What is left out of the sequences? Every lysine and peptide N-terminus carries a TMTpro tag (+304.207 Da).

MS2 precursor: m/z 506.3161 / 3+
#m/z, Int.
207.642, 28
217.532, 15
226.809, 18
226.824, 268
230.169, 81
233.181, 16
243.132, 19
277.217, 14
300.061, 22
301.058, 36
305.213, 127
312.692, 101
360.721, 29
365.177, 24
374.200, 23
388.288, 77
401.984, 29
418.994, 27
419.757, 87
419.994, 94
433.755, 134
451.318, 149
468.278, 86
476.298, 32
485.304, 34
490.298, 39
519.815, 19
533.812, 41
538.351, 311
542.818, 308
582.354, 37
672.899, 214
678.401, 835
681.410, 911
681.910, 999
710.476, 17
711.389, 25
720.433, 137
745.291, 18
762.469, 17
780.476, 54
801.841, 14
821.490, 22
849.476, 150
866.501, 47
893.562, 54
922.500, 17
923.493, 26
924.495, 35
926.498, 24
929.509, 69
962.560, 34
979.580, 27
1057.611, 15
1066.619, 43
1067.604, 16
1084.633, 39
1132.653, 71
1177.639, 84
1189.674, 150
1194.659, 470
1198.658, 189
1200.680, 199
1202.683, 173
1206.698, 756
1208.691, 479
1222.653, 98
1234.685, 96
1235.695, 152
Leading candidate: YRLELSK (confidence 99%)
Modified residues: only the fixed ones | Calculated mass: 1515.9270 Da | Mass error: -0.4 ppm | Share of listed intensity explained: 17% | Cleavages seen: 6 of 6 | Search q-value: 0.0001 | Precursor neutral mass: 1515.926 Da
Fragment ions:
ion	m/z
whole tag	305.213
b2(2+)	312.692
b3-NH3(2+)	360.721
b4(2+)	433.755
y1	451.318
b1	468.278
b5(2+)	490.298
b6(2+)	533.812
y2	538.351
b3-NH3	720.433
y4-H2O	762.469
y4	780.476
b4-NH3	849.476
b4	866.501
y5	893.562
b5-NH3	962.560
b5	979.580
b6	1066.619

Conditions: Species: Bdellovibrio bacteriovorus HD100. Experimental condition: strain: HD100 and K-12 MG1655; material: cell pellet; genotype: wild type; medium: Ca/HEPES buffer. The enzyme used for digestion was trypsin. The peptides were measured on Orbitrap Fusion Lumos.